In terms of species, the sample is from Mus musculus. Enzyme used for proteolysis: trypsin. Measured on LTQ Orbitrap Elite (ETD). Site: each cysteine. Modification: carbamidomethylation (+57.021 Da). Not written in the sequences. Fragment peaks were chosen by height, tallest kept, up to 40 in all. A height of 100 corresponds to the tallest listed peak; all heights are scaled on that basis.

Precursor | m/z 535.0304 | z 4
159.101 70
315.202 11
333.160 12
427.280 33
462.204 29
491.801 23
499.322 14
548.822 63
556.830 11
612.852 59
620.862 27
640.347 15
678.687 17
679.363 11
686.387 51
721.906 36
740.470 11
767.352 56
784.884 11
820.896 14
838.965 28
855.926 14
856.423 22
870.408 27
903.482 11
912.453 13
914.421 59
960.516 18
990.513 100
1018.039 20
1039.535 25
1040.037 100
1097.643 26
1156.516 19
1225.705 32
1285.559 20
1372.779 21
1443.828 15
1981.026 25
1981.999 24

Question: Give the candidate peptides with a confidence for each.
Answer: SMPEHPAFQNELGIAALRR
Conf.: 99%
Close rivals: none found

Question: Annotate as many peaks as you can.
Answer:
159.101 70 z1
315.202 11 z2
333.160 12 c3
427.280 33 z8++
462.204 29 c4
491.801 23 z9++
499.322 14 z4
548.822 63 z10++
556.830 11 n/a
612.852 59 z11++
620.862 27 n/a
640.347 15 n/a
678.687 17 z18+++
679.363 11 n/a
686.387 51 z12++
721.906 36 z13++
740.470 11 z7
767.352 56 c7
784.884 11 c14++
820.896 14 n/a
838.965 28 z15++
855.926 14 c16++
856.423 22 c16++ iso1
870.408 27 n/a
903.482 11 z16++
912.453 13 n/a
914.421 59 c8
960.516 18 n/a
990.513 100 c18++
1018.039 20 n/a
1039.535 25 n/a
1040.037 100 n/a
1097.643 26 z10+H
1156.516 19 c10
1225.705 32 z11+H
1285.559 20 c11
1372.779 21 z12+H
1443.828 15 n/a
1981.026 25 n/a
1981.999 24 n/a

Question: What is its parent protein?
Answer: TBC1 domain family member 9B (Tbc1d9b, Q5SVR0), residues 561 to 579.

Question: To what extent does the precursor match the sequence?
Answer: Error in ppm: +1.2 (calculated m/z 535.0297).